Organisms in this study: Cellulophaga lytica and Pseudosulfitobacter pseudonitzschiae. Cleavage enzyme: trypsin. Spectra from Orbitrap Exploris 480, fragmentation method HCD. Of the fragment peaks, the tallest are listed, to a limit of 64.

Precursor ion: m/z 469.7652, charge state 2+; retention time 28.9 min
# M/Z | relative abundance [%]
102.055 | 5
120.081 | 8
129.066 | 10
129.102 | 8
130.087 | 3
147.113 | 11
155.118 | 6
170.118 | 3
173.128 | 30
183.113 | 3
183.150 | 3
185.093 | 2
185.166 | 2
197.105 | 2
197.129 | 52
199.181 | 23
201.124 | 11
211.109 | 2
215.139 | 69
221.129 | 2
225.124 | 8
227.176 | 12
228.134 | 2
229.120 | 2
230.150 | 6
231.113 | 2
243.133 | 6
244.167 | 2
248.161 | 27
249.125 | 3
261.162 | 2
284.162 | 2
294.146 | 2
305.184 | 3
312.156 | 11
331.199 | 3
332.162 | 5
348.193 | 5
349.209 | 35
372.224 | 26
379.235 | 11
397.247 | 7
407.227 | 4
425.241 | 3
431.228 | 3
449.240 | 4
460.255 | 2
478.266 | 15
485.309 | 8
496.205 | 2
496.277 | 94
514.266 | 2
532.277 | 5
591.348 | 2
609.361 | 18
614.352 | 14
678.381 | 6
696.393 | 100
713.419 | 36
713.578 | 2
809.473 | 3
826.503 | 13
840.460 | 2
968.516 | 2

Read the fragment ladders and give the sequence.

Since the precursor at m/z 469.7652 has charge 2+, its neutral mass is 937.516 Da.

Take water plus a proton (19.018) as the start and read the y series from the C-terminus:
y1 147.113: +128.095 = K
y2 248.161: +101.048 = T
y3 349.209: +101.048 = T
y4 496.277: +147.068 = F
y5 609.361: +113.084 = L/I
y6 696.393: +87.032 = S
y7 809.473: +113.080 = L/I
Final y -> MH+: 129.05 = E

The matched peptide is EISIFTTK, calculated mass 937.512 Da. The masses do not tell L from I, so that choice is not read from the ladders.

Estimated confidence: 0.99
Matched peaks: 147.113 (y1) | 248.161 (y2) | 349.209 (y3) | 496.277 (y4) | 609.361 (y5) | 305.184 (y5(2+)) | 696.393 (y6) | 809.473 (y7) | 243.133 (b2) | 129.102 (y1-H2O) | 130.087 (y1-NH3) | 230.150 (y2-H2O) | 331.199 (y3-H2O) | 478.266 (y4-H2O) | 591.348 (y5-H2O) | 678.381 (y6-H2O) | 225.124 (b2-H2O) | 312.156 (b3-H2O) | 425.241 (b4-H2O) | 102.055 (a1) | 215.139 (a2) | 173.128 (internal IS-CO) | 183.113 (internal IS-H2O) | 201.124 (internal IS) | 221.129 (internal FT-CO) | 231.113 (internal FT-H2O) | 249.125 (internal FT) | 261.162 (internal IF) | 348.193 (internal SIF) | 449.240 (internal SIFT) | 120.081 (imm. F)
Probably co-isolated: ILVELPGAK (2+), giving 227.176 (b2) | 372.224 (y4) | 485.309 (y5) | 614.352 (y6) | 713.419 (y7) | 826.503 (y8)